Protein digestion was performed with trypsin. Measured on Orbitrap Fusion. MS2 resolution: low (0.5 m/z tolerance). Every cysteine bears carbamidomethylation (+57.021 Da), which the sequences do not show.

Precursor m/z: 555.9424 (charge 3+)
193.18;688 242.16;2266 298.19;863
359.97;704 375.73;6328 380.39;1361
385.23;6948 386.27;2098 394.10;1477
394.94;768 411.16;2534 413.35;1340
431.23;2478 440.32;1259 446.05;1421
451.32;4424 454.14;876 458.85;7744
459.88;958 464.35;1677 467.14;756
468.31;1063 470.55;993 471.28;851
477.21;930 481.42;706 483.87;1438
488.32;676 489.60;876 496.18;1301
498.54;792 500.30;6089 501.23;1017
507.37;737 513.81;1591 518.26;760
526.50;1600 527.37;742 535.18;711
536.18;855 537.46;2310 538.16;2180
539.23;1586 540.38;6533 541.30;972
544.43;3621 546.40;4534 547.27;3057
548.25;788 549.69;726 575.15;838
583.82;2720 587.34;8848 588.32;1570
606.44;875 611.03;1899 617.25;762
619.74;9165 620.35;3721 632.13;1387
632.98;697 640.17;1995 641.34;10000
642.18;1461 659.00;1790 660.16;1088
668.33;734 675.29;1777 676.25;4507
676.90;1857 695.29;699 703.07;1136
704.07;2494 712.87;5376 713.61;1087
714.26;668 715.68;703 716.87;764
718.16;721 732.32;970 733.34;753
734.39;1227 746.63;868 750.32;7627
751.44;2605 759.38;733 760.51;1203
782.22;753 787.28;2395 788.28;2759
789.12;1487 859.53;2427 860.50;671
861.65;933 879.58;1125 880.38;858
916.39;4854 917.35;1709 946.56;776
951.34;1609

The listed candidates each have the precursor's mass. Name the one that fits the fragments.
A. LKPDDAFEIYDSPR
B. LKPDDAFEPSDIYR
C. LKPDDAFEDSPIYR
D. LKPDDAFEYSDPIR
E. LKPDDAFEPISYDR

Candidate D. Matches among the b and y ions: 16 for A, 18 for B, 18 for C, 23 for D and 18 for E.

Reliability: 0.99
Ion assignments: 193.18 [y3++] | 242.16 [b2] | 375.73 [y6++] | 385.23 [y3] | 386.27 [y3 iso1] | 394.10 [b7++] | 440.32 [y7++] | 454.14 [b4] | 458.85 [b8++] | 500.30 [y4] | 501.23 [y4 iso1] | 513.81 [y8++] | 540.38 [b9++] | 583.82 [b10++] | 587.34 [y5] | 588.32 [y5 iso1] | 641.34 [b11++] | 712.87 [y12++] | 732.32 [y6-H2O] | 750.32 [y6] | 751.44 [y6 iso1] | 787.28 [b7] | 916.39 [b8] | 917.35 [b8 iso1]